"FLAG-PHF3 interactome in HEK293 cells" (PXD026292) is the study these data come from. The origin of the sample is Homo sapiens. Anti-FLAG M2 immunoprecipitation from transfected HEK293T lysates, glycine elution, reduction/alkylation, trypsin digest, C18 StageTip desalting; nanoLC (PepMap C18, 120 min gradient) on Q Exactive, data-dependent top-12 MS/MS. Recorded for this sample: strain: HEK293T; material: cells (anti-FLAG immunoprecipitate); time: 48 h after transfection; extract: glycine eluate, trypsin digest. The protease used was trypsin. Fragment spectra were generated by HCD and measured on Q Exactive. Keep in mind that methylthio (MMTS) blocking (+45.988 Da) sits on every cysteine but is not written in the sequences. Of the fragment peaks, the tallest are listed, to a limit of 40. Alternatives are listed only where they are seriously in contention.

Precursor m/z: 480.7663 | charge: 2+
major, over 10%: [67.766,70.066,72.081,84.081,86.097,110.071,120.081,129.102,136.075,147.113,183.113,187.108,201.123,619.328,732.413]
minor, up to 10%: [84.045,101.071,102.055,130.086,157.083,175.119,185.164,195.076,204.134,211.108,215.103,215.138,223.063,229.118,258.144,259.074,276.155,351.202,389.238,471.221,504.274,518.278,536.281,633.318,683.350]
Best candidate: EVITEIEK
Probability: 0.99
PTMs: none
Molecular formula: C42H73N9O16
Mass error: +0.5 ppm
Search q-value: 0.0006
Fragment matches: 72.08 (immonium V), 84.05 (immonium E-H2O), 84.08 (immonium K-NH3), 86.10 (immonium L/I), 102.06 (a1), 129.10 (y1-H2O), 130.09 (y1-NH3), 147.11 (y1), 201.12 (a2), 211.11 (b2-H2O), 215.14 (int. IT), 229.12 (b2), 258.14 (y2-H2O), 276.16 (y2), 389.24 (y3), 518.28 (y4), 619.33 (y5), 732.41 (y6)